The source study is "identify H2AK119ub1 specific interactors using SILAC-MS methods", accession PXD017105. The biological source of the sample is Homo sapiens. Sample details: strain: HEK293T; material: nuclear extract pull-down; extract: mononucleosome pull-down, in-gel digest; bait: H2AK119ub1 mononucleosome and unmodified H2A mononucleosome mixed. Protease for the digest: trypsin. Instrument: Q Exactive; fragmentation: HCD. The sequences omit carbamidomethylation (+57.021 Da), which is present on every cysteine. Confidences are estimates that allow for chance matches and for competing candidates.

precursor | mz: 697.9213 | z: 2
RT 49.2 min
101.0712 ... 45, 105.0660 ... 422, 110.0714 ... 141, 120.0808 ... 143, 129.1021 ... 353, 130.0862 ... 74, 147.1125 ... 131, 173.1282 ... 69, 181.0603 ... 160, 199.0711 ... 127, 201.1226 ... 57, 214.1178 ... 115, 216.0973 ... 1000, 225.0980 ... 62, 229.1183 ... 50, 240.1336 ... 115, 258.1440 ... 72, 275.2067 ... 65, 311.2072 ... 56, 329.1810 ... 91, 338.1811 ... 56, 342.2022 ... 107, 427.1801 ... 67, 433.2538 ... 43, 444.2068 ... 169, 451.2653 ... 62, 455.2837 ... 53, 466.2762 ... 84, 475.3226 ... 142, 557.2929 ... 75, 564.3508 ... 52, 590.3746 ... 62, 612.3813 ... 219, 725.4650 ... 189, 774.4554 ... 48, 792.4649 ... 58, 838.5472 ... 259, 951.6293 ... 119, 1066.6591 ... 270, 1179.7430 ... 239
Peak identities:
147.1125,y1 +K
275.2067,y2 +K
475.3226,y4 +SL
612.3813,y5 +H
725.4650,y6 +I
838.5472,y7 +I
951.6293,y8 +I
1066.6591,y9 +D
1179.7430,y10 +L
590.3746,y10++
216.0973,b2 +SQ
329.1810,b3 +L
444.2068,b4 +D
557.2929,b5 +I
129.1021,y1-H2O
130.0862,y1-NH3
199.0711,b2-NH3
427.1801,b4-NH3
173.1282,internal SL-CO
201.1226,internal SL
225.0980,internal HS
229.1183,internal LD
338.1811,internal IHS
342.2022,internal LDI
451.2653,internal IIHS
455.2837,internal LDII
466.2762,internal HSLK
101.0712,imm Q
110.0714,imm H
First choice: SQLDIIIHSLKK
Estimated confidence: firm
Modified residues: none; Molecular formula: C63H111N17O18; Theoretical neutral mass: 1393.8293 Da; Precursor mass error: -0.9 ppm; Intensity explained: 78%; Cleavages seen: 9 of 11; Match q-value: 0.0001; Source protein: X-ray repair cross-complementing protein 5 (XRCC5, P13010); Residues: 145-156; Organism: Homo sapiens; Measured neutral mass: 1393.828 Da; Order taken from the database: S1-Q2, S9-L10